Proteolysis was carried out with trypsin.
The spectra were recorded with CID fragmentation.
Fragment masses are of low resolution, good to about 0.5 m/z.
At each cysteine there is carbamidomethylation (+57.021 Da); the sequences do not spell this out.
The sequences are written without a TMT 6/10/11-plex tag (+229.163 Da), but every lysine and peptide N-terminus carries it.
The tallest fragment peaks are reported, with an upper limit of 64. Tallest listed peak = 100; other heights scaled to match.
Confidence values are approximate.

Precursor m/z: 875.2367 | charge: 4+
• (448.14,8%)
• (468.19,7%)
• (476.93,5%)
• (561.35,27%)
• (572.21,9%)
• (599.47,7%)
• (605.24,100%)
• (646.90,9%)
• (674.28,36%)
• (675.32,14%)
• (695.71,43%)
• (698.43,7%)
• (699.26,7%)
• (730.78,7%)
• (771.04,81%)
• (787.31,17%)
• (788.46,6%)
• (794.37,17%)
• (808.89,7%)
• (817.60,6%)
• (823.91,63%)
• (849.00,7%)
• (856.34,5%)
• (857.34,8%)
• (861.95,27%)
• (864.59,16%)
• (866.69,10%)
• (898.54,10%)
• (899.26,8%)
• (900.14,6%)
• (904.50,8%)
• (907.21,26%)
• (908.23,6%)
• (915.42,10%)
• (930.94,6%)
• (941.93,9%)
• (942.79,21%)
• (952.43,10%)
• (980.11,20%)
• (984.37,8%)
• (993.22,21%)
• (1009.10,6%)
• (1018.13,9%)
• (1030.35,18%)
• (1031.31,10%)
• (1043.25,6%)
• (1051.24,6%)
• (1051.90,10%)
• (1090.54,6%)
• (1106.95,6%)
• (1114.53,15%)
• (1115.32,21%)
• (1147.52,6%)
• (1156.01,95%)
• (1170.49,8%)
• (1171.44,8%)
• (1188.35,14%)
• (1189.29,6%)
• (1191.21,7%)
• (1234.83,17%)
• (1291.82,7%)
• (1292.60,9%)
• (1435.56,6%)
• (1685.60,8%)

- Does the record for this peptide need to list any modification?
  No, nothing to report.

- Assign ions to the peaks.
  952.43 = y6; 476.93 = y6^2+; 1292.60 = y10; 646.90 = y10^2+; 730.78 = y12^2+ +PA; 808.89 = y13^2+ +R; 857.34 = y14^2+ +P; 572.21 = y14^3+; 907.21 = y15^2+ +V; 605.24 = y15^3+; 993.22 = y17^2+ +GD; 695.71 = y18^3+ +V; 1106.95 = y19^2+ +E; 1156.01 = y20^2+ +P; 771.04 = y20^3+; 1191.21 = y21^2+ +A; 794.37 = y21^3+; 1234.83 = y22^2+ +S; 823.91 = y22^3+; 861.95 = y23^3+ +D; 904.50 = y24^3+ +Q; 980.11 = y26^3+ +IL; 448.14 = b2 +SM; 561.35 = b3 +I; 674.28 = b4 +I; 787.31 = b5 +L; 915.42 = b6 +Q; 1030.35 = b7 +D; 1188.35 = b9 +SA; 1685.60 = b14; 1170.49 = b9-H2O; 675.32 = b4 iso1; 788.46 = b5 iso1; 1031.31 = b7 iso1; 1189.29 = b9 iso1

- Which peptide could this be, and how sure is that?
  SMIILQDSAPEVGDVPRPAPAATPPERPK
Est. probability: 99%
Also possible: nothing close

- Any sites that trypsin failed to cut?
  Count: 0.